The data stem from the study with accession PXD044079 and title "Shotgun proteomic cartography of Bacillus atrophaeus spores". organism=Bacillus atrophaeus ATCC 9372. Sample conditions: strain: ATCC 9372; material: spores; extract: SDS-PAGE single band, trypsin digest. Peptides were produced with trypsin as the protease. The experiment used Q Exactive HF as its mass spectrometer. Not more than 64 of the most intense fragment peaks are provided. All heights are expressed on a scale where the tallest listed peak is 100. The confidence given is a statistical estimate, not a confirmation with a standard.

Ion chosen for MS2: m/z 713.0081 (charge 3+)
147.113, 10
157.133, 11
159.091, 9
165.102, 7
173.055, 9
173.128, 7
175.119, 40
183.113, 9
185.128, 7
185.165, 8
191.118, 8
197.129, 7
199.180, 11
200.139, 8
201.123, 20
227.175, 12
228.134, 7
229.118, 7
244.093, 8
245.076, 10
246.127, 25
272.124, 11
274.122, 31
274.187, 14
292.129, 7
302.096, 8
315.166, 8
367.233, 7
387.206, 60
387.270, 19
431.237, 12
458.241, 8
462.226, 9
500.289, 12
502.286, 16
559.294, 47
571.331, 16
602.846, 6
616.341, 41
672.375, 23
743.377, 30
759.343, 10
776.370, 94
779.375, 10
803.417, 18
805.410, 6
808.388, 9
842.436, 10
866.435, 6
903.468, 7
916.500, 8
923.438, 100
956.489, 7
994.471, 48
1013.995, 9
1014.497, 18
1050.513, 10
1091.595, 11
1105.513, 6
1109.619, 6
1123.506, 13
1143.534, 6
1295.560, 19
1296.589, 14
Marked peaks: 175.119 = y1 +R, 274.187 = y2 +V, 387.270 = y3 +I, 616.341 = y5 +ND, 776.370 = y6 +C[Carbamidomethyl], 923.438 = y7 +F, 462.226 = y7 2+, 994.471 = y8 +A, 1123.506 = y9 +E, 1295.560 = y11 +GD, 274.122 = b2 +C[Carbamidomethyl]L, 387.206 = b3 +L, 500.289 = b4 +I, 571.331 = b5 +A, 743.377 = b7 +GD, 842.436 = b8 +V, 1014.497 = b10 +GD, 1143.534 = b11 +E, 759.343 = y6-NH3, 1105.513 = y9-H2O, 246.127 = a2, 157.133 = int(IA-CO), 173.055 = int(GD), 185.128 = int(IA), 199.180 = int(LL-CO), 201.123 = int(DI-CO), 227.175 = int(LL), 229.118 = int(DI), 244.093 = int(AGD), 245.076 = int(DE), 272.124 = int(GDV), 302.096 = int(GDE)
Proposed peptide: C[Carbamidomethyl]LLIAGDVGDEAFC[Carbamidomethyl]NDIVR (confidence 99%)
PTMs: carbamidomethylation on C1 and carbamidomethylation on C14
Elemental formula: C90H145N25O31S2
Monoisotopic mass: 2135.9980 Da
Error: +2.1 ppm
Protein match: Oxidoreductase (BATR1942_02850, A0ABM5LUI0)